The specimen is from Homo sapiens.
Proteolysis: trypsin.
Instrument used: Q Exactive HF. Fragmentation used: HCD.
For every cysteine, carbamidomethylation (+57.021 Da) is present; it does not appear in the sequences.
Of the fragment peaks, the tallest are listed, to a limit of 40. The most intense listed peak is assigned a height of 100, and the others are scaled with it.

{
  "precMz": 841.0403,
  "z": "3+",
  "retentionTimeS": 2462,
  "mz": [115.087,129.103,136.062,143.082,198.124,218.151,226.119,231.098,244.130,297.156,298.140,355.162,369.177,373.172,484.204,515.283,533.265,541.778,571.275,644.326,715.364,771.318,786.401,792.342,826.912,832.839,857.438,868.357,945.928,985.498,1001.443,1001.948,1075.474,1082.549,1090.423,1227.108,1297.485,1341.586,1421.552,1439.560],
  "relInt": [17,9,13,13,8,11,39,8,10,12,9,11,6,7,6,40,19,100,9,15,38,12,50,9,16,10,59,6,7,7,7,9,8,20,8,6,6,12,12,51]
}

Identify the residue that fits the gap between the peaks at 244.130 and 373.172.
The gap comes to 129.042. The residue that fits is glutamate (E), residue mass 129.043.

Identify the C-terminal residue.
K (lysine).

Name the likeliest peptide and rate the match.
AATEEEGT(+79.97)PKESEPQAAAEPAEAK
Probability: 0.99

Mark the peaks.
115.087 a2, 129.103 y1-H2O, 143.082 b2, 218.151 y2, 226.119 b3-H2O, 231.098 internal TE, 244.130 b3, 297.156 internal PQA, 298.140 internal AEP, 355.162 b4-H2O, 369.177 internal AAEP, 373.172 b4, 484.204 b5-H2O, 515.283 y5, 533.265 y11-NH3²⁺, 541.778 y11²⁺, 571.275 internal PKESE, 644.326 y6, 715.364 y7, 771.318 b8-H3PO4, 786.401 y8, 826.912 y16²⁺, 832.839 b15²⁺, 857.438 y9, 868.357 b16²⁺, 945.928 y18²⁺, 985.498 y10, 1001.443 y19-H2O²⁺, 1001.948 y19-H2O²⁺+i, 1082.549 y11, 1341.586 b13-H3PO4, 1421.552 b13-H2O, 1439.560 b13

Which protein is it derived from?
Brain acid soluble protein 1 (BASP1, P80723), residues 29 to 52.